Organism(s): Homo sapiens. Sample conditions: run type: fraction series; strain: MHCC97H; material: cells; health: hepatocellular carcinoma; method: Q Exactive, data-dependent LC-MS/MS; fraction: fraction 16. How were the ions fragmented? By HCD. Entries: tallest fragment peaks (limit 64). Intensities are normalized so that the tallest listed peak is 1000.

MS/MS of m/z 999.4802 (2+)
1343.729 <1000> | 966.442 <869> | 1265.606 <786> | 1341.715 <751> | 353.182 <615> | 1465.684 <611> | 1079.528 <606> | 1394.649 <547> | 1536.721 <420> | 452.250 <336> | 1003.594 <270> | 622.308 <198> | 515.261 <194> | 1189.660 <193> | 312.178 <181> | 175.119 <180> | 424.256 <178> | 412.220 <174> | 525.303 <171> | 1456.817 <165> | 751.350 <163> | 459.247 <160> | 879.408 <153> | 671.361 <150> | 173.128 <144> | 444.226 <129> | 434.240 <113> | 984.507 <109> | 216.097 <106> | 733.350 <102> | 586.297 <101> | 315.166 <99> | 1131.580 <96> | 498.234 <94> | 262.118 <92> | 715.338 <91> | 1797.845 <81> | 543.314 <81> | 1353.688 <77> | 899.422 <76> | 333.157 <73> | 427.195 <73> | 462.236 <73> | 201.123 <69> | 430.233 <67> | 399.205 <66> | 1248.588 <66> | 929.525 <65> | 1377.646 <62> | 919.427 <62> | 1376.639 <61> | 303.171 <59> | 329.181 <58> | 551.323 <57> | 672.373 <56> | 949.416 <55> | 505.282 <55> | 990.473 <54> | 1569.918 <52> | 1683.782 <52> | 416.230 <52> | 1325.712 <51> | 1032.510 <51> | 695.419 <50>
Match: SLGGFAAEWLSQEYFHR
Match confidence: high
Next best: none close
Error: +1.3 ppm
From protein: E3 ubiquitin-protein ligase RNF213 (RNF213, Q63HN8)
Location: 3274-3290
Organism: Homo sapiens
Precursor neutral mass: 1996.946 Da
Order not shown by the fragments: S1-L2
Explained peaks:
- a2, 173.13
- y1, 175.12
- b2, 201.12
- internal-SQ, 216.10
- internal-GGF, 262.12
- y2, 312.18
- b4, 315.17
- internal-LSQ, 329.18
- internal-GGFA, 333.16
- a5, 434.24
- b5-H2O, 444.23
- y3, 459.25
- b5, 462.24
- b6-H2O, 515.26
- b7-H2O, 586.30
- y4, 622.31
- b8-H2O, 715.34
- b8, 733.35
- y5, 751.35
- y6, 879.41
- y15++, 899.42
- b9, 919.43
- y7-NH3, 949.42
- y7, 966.44
- parent-H2O++, 990.47
- b10, 1032.51
- y8, 1079.53
- y9-NH3, 1248.59
- y9, 1265.61
- b13, 1376.64
- b13 isotope, 1377.65
- y10, 1394.65
- y11, 1465.68
- y12, 1536.72
- y13, 1683.78
- y15, 1797.85